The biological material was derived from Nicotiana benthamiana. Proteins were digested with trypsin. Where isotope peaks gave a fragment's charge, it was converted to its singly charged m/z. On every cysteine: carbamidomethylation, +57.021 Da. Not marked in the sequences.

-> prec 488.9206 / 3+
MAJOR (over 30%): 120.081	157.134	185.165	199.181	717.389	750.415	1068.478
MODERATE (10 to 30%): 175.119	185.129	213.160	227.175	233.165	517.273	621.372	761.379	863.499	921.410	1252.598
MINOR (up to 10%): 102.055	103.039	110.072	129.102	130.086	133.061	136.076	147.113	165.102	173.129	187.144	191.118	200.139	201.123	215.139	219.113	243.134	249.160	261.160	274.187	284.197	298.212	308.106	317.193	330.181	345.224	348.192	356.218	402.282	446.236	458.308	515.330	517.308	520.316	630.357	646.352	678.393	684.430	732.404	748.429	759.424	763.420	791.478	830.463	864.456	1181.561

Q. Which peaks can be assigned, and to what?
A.
y1 175.119
y2 274.187
y3 402.282
y4 517.308
y5 646.352
y6 761.379
y7 921.410
y8 1068.478
y9 1181.561
y10 1252.598
b2 213.160
b3 284.197
a2 185.165
LAI internal 298.212
immonium E 102.055
immonium F 120.081

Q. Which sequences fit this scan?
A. VLAIFCDEDKVR (confident, 99%)